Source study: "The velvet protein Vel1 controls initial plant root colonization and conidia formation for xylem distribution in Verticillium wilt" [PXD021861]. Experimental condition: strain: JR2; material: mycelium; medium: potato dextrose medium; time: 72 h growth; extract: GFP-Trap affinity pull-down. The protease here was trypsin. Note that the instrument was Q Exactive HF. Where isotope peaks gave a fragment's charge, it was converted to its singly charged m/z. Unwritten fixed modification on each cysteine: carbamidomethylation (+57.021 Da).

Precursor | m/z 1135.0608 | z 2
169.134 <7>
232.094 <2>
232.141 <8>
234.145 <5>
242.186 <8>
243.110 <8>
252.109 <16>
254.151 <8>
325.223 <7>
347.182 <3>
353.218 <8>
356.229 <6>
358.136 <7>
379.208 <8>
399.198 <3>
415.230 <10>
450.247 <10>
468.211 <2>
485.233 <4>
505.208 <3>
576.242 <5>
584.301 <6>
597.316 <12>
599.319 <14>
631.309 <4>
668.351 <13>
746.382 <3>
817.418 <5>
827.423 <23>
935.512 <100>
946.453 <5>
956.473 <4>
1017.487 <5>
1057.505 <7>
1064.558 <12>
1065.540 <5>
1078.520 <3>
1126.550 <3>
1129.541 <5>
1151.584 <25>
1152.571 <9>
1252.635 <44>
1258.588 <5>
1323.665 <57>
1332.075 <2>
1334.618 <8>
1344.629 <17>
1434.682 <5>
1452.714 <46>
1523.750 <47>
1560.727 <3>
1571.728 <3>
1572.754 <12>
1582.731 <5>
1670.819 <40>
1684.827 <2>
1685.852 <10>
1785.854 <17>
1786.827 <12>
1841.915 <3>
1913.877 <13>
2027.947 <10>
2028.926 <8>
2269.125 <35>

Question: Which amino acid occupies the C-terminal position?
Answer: Arginine, symbol R.

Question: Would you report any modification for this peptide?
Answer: The answer is no.

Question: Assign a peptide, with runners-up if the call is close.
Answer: IKNQDFAEATSEPGLAFAFGR, 99%

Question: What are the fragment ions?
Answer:
232.14 → y2
242.19 → b2
243.11 → int(NQ)
356.23 → b3
358.14 → int(NQD)
379.21 → y3
450.25 → y4
505.21 → int(NQDF)
597.32 → y5
599.32 → b5
668.35 → y6
746.38 → b6
817.42 → b7
935.51 → y9
946.45 → b8
1064.56 → y10
1078.52 → y20(2+)
1126.55 → p-17(2+)
1151.58 → y11
1252.64 → y12
1323.67 → y13
1334.62 → b12
1452.71 → y14
1523.75 → y15
1670.82 → y16
1785.85 → y17
2027.95 → y19
2269.13 → p

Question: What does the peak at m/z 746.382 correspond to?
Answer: The peak at m/z 746.382 is the ion b6, which here means the first 6 residues (IKNQDF), charge 1+.

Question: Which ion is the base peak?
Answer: mz=935.512; ion=y9; description=the last 9 residues (PGLAFAFGR), charge 1+

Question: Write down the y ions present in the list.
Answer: y2, y3, y4, y5, y6, y9, y10, y11, y12, y13, y14, y15, y16, y17, y19 and y20.